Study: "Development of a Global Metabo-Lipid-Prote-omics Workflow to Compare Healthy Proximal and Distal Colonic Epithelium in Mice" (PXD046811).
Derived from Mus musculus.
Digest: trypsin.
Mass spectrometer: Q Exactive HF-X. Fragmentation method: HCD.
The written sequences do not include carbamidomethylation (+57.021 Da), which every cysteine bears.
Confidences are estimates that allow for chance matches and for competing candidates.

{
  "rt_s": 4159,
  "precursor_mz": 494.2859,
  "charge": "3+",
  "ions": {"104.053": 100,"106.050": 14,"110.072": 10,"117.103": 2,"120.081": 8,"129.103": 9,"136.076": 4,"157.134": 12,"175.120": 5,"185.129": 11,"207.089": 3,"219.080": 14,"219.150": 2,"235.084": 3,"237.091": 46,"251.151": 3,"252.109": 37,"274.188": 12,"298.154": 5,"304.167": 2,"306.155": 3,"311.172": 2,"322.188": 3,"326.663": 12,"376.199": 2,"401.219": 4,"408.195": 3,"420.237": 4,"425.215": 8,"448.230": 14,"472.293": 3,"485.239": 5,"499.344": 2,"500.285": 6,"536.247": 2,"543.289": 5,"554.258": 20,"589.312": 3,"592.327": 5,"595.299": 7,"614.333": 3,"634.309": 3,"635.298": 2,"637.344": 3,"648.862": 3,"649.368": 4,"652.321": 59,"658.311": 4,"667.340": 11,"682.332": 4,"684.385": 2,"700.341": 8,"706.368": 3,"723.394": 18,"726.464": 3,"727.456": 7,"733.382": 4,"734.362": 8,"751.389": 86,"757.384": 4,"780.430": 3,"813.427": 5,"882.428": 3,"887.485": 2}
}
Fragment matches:
* 157.134 = a2+
* 175.120 = y1+
* 185.129 = b2+
* 274.188 = y2+
* 543.289 = y5+
* 592.327 = y11++
* 648.862 = y12++
* 649.368 = y12++ 13C
* 658.311 = y6+
* 684.385 = y13++
* 757.384 = y7+
Suggested sequence: IALALNKVDGPDVR - probable, 90%
Modifications: none; Chemical formula: C65H113N19O20; Mass error: -3.4 ppm; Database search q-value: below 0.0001; Protein match: SEC31 homolog A, COPII coat complex component (Sec31a, S4R192); Observed mass: 1479.836 Da; Order not shown by the fragments: A4-K7, G10-D12
Further peaks fit a co-eluting peptide: IHAYSQLLESYR, 3+, precursor 493.92. Ions: b2+ 251.151, b3+ 322.188, y3+ 425.215, y4+ 554.258, y5+ 667.340, b6+ 700.341, y6+ 780.430, b7+ 813.427